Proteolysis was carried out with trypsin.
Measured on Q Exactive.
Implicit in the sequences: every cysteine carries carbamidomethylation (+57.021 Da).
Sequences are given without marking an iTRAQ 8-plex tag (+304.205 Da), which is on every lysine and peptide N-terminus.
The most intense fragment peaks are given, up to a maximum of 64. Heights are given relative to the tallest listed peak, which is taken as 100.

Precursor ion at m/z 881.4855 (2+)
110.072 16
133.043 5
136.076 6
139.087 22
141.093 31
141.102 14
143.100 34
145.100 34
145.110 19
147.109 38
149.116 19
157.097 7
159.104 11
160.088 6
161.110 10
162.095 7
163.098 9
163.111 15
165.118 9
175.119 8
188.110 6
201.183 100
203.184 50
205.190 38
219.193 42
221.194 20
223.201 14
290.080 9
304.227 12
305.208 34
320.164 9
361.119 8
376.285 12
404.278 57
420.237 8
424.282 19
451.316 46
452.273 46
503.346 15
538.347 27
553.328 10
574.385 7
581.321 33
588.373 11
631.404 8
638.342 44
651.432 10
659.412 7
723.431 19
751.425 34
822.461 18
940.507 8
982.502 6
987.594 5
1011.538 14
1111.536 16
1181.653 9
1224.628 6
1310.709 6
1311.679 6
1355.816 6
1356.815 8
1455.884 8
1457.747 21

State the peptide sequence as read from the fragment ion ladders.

The precursor sits at m/z 881.4855 with charge 2+, so the neutral mass is 1760.956 Da.

We read the y series from the C-terminus, starting from water plus a proton (19.018):
y1 451.316: +432.298 = K(+304.21)
y2 538.347: +87.031 = S
y3 651.432: +113.085 = L/I
y5 940.507: +289.075 = a gap (could be C(+57.02) + E, in either order)
y6 1011.538: +71.031 = A
y8 1181.653: +170.115 = a gap (could be A + V, or G + L/I, in either order)
From the last y ion to the whole peptide (MH+): 580.31 = a gap (could be E + F, after taking off the terminal +304.21, in either order)

b series, N-terminal residue first, counted from a proton (1.007):
b1 452.273: +451.266 = F with the terminal +304.21
b2 581.321: +129.048 = E
b3 638.342: +57.021 = G
b4 751.425: +113.083 = L/I
b5 822.461: +71.036 = A
b6 982.502: +160.041 = C(+57.02)
b7 1111.536: +129.034 = E
b8 1224.628: +113.092 = L/I
The last b ion falls 519.33 short of MH+ minus water, which corresponds to a gap (could be K(+304.21) + S, in either order)

The match is the peptide FEGIACEISK. Its calculated mass is 1760.959 Da. Note that the steps do not separate L from I.

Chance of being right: 99%
Fragment matches: 133.043 -> C(cam) immonium, 361.119 -> int(ACE), 424.282 -> a1, 451.316 -> y1, 452.273 -> b1, 538.347 -> y2, 553.328 -> a2, 581.321 -> b2, 638.342 -> b3, 651.432 -> y3, 723.431 -> a4, 751.425 -> b4, 822.461 -> b5, 940.507 -> y5, 982.502 -> b6, 1011.538 -> y6, 1111.536 -> b7, 1181.653 -> y8, 1224.628 -> b8